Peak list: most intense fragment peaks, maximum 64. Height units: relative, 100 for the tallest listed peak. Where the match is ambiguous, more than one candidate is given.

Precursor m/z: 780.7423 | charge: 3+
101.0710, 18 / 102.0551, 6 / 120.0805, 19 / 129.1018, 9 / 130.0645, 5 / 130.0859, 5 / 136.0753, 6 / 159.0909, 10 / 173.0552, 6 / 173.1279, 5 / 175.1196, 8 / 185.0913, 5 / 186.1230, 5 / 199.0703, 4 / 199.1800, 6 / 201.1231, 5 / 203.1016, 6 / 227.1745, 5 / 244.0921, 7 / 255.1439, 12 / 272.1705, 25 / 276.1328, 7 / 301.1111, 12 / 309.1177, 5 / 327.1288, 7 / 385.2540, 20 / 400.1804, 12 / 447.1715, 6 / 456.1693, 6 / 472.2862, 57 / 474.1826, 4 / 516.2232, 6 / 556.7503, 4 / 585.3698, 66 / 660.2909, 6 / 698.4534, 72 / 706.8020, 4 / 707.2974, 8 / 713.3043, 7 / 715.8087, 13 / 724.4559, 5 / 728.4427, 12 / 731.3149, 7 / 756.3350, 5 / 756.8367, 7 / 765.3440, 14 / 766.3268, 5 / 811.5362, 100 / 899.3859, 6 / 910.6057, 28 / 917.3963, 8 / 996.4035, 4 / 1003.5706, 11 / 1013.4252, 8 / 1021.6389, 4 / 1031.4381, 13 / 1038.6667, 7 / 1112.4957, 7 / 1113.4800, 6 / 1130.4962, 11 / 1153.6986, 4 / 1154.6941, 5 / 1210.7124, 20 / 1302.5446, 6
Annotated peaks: 175.12 y1 +R, 272.17 y2 +P, 385.25 y3 +L, 472.29 y4 +S, 585.37 y5 +L, 698.45 y6 +L, 811.54 y7 +L, 910.61 y8 +V, 1038.67 y9 +Q, 1153.70 y10 +D, 1210.71 y11 +G, 474.18 b4, 731.31 b6 +KE, 917.40 b7 +W, 1031.44 b8 +N, 516.22 b8++, 1302.54 b11 +VGD, 715.81 b12++ +Q, 765.34 b13++ +V, 255.14 y2-NH3, 1021.64 y9-NH3, 199.07 b2-H2O, 327.13 b3-H2O, 456.17 b4-H2O, 713.30 b6-H2O, 899.39 b7-H2O, 1013.43 b8-H2O, 1112.50 b9-H2O, 1113.48 b9-NH3, 556.75 b9-H2O++, 706.80 b12-H2O++, 707.30 b12-NH3++, 756.34 b13-H2O++, 756.84 b13-NH3++, 102.06 a1, 173.06 GD internal, 173.13 LS-CO internal, 199.18 LL-CO internal, 201.12 LS internal, 227.17 LL internal, 244.09 DQ internal, 301.11 GDQ internal, 400.18 VGDQ internal, 101.07 Imm-Q, 159.09 Imm-W, 1154.69 y10 13C
Suggested sequence: ESQEKEWNVGDQVLLLSLPR
Confidence in the match: 99%
Elemental formula: C103H166N28O34
Calculated mass: 2339.2121 Da
Error: -3.0 ppm
Intensity explained: 84%
Backbone bonds with an ion: 15 of 19
Protein: Protein NYNRIN (NYNRIN, Q9P2P1)
Position in protein: 1820-1839
Protein's organism: Homo sapiens
Order not shown by the fragments: E1-E4, K5-E6

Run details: The sample was prepared from Homo sapiens. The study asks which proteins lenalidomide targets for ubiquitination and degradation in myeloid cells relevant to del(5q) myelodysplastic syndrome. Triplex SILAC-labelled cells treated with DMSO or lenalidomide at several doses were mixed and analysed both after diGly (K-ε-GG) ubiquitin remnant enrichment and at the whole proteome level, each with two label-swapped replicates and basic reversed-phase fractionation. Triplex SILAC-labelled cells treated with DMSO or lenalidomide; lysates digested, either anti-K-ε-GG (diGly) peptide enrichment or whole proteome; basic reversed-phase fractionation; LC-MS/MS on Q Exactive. The sample: extract: whole proteome; method: triplex SILAC (light/medium/heavy), basic reversed-phase fractionation, Q Exactive; silac mix: light lenalidomide 1 uM, medium lenalidomide 10 uM, heavy DMSO; fraction: 16. The protease here was trypsin. Ion dissociation was performed by HCD.